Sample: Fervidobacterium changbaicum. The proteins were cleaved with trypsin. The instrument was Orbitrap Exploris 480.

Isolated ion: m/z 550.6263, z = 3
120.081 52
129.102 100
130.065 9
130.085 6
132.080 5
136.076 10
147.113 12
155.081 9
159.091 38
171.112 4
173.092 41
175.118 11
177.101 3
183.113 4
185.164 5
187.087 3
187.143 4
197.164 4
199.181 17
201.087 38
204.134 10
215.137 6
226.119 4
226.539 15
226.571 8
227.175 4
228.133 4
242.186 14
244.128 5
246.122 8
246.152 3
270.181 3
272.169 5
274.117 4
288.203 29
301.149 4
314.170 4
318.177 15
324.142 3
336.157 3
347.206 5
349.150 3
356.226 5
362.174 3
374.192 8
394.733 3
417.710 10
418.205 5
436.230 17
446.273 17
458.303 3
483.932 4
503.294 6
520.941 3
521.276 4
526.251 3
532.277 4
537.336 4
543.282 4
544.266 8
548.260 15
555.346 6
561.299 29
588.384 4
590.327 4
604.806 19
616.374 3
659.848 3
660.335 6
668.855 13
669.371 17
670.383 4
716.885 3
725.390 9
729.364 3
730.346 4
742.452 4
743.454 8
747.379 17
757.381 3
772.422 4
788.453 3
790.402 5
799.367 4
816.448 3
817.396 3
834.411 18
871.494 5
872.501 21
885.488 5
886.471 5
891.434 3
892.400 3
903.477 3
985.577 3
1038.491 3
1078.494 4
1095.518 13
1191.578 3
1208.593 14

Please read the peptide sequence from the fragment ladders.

The precursor has m/z 550.6263 and charge 3+, which gives a neutral mass of 1648.857 Da.

In the y series, reading runs from the C-terminus and begins at water plus a proton (19.018):
y1 147.113: +128.095 = K
y2 204.134: +57.021 = G
y3 318.177: +114.043 = N
y4 446.273: +128.096 = K
y5 561.299: +115.026 = D
y6 747.379: +186.080 = W
y7 834.411: +87.032 = S
y9 1038.491: +204.080 = a mass that would fit F + G
y10 1095.518: +57.027 = G
y11 1208.593: +113.075 = L/I
Difference between MH+ and the last y ion: 441.27 = an unassigned stretch

The b ladder begins at 1.007 (a proton) and is read from the N-terminus:
b2 201.087: +200.080 = a mass that would fit A + E
b3 314.170: +113.083 = L/I
b5 555.346: +241.176 = a mass that would fit K + L/I
b? 816.448: +261.102 = a mass that would fit F + N
b? 903.477: +87.029 = S

Joining the ladders at b 314.170 and y 1208.593: 128.11 = K

Partial sequence: {200.080}LKLG{204.080}SWDKNGK. Each L may be isoleucine.

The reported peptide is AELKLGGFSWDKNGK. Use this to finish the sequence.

AE accounts for the 200.080 gap (calc. 200.080).
GF accounts for the 204.080 gap (calc. 204.090).
The whole peptide comes to 1648.857 Da, against 1648.857 measured.

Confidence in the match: near certain
Ions assigned:
120.08	imm F
129.10	y1-H2O
130.09	y1-NH3
147.11	y1
159.09	imm W
171.11	internal LG
173.09	a2
201.09	b2
204.13	y2
228.13	internal LGG
242.19	internal LK
244.13	internal DK
246.12	internal SW-CO
274.12	internal SW
301.15	y3-NH3
314.17	b3
318.18	y3
349.15	internal GGFS
356.23	internal KLGG
374.19	y6 2+
417.71	y7 2+
446.27	y4
483.93	y13 3+
537.34	b5-H2O
543.28	y5-H2O
544.27	y5-NH3
548.26	y10 2+
555.35	b5
561.30	y5
604.81	y11 2+
659.85	y12-H2O 2+
660.34	y12-NH3 2+
668.86	y12 2+
716.89	y13-NH3 2+
725.39	y13 2+
729.36	y6-H2O
730.35	y6-NH3
747.38	y6
816.45	b8
817.40	y7-NH3
834.41	y7
885.49	b9-H2O
886.47	b9-NH3
903.48	b9
1038.49	y9
1078.49	y10-NH3
1095.52	y10
1191.58	y11-NH3
1208.59	y11